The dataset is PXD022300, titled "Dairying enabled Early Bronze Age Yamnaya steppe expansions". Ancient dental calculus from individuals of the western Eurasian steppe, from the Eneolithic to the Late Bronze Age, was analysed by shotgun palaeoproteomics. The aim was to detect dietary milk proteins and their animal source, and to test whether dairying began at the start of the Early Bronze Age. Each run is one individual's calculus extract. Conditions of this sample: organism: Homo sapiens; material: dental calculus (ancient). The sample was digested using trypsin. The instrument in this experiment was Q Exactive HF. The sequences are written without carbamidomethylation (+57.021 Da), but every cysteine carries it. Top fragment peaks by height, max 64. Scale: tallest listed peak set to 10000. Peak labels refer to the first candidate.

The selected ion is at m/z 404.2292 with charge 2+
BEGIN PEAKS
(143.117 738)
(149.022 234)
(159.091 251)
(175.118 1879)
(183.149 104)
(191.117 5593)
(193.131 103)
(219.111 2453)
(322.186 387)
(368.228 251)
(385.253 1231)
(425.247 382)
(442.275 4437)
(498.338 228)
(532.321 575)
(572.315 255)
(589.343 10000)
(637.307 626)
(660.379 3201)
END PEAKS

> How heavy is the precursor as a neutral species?
M = (m/z − 1.00728) × 2 = 806.444 Da.

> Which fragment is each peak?
y1 175.118; a2 191.117; b2 219.111; y3-NH3 368.228; y3 385.253; y4-NH3 425.247; y4 442.275; y5-NH3 572.315; y5 589.343; y6 660.379

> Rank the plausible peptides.
1. FAFGPLR (0.99)

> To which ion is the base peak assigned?
What appears at m/z 589.343 is y5, namely the last 5 residues (FGPLR), charge 1+.